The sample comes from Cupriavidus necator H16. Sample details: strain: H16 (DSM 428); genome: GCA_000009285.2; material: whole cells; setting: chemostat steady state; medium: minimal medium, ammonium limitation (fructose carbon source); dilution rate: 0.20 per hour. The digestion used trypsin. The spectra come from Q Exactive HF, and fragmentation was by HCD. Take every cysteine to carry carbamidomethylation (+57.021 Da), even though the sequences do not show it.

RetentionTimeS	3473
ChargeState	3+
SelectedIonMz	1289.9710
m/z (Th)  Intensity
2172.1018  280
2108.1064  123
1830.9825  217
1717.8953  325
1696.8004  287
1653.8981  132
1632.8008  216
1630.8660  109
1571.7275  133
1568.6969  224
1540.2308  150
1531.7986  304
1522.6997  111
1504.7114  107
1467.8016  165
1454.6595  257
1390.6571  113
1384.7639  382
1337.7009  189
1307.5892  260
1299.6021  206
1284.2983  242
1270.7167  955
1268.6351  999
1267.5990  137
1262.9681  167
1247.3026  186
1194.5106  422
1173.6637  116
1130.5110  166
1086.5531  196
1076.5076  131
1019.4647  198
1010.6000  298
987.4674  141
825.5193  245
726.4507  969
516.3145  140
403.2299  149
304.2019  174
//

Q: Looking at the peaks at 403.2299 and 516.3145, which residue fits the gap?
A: The difference is 113.0846, which corresponds to leucine or isoleucine (L/I), residue mass 113.0841.

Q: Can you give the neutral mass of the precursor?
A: 3866.891 Da, calculated as (m/z − 1.00728) × 3.

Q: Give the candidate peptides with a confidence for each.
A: GM(+15.99)DFEIRDVDLFNKPEDISVM(+15.99)NPYGQVPILVER, 99%

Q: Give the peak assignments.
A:
ion	m/z
y3+	403.2299
y4+	516.3145
y6+	726.4507
y7+	825.5193
y9+	1010.6000
b17++	1019.4647
y19++	1086.5531
b10-CH4SO+	1130.5110
y10+	1173.6637
b10+	1194.5106
precursor-CH4SO+++	1268.6351
y11+	1270.7167
precursor-NH3+++	1284.2983
b22++	1299.6021
b11+	1307.5892
y23++	1337.7009
y12+	1384.7639
b12-CH4SO+	1390.6571
b12+	1454.6595
y13-CH4SO+	1467.8016
b13-CH4SO+	1504.7114
y13+	1531.7986
b13+	1568.6969
b27++	1571.7275
y14+	1630.8660
b14-CH4SO+	1632.8008
y15-CH4SO+	1653.8981
b14+	1696.8004
y15+	1717.8953
y16+	1830.9825
y19-CH4SO+	2108.1064
y19+	2172.1018